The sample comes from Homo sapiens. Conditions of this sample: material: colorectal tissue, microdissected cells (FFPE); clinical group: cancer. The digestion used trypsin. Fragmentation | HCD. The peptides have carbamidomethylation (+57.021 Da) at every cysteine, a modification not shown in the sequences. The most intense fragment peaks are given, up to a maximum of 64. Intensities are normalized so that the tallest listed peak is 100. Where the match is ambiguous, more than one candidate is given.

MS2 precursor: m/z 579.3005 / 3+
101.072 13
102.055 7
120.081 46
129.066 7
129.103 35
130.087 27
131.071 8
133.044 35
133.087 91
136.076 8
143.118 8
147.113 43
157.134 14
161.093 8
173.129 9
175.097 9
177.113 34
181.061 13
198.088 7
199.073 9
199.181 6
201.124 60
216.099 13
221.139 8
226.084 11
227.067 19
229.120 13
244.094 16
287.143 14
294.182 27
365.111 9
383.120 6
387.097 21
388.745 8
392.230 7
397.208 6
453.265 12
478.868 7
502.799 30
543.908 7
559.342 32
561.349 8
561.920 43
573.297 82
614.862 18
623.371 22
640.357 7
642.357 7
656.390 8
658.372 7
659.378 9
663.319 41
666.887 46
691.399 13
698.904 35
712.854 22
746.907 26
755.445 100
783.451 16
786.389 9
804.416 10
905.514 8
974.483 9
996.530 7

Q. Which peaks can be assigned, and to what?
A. 573.297: parent-H2O+++, 201.124: internal-VE-CO, 120.081: imm(F), 666.887: y11++, 147.113: y1, 663.319: b11-H2O++, 133.044: imm(C(cam)), 129.103: y1-H2O, 559.342: y9++, 502.799: y8++, 294.182: y2, 130.087: y1-NH3, 746.907: y12++, 712.854: b12-H2O++, 623.371: y10++, 387.097: b3-NH3, 227.067: b2-NH3, 614.862: y10-NH3++, 244.094: b2, 216.099: a2, 229.120: internal-VE, 101.072: a1, 453.265: y7++, 226.084: b2-H2O, 804.416: y13++, 786.389: b13-H2O++, 388.745: y6++, 102.055: imm(E), 658.372: y11-NH3++

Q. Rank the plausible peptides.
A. QDCSQLVERINVFK
Match confidence: 99%

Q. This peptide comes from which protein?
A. E3 ubiquitin-protein ligase HECTD1 (HECTD1, Q9ULT8), residues 934 to 947.

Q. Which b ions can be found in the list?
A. b2.

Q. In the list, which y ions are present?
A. y1, y2, y6, y7, y8, y9, y10, y11, y12 and y13.

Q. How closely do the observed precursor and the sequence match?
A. Compared with the calculated m/z (579.2980), the error amounts to +4.2 ppm.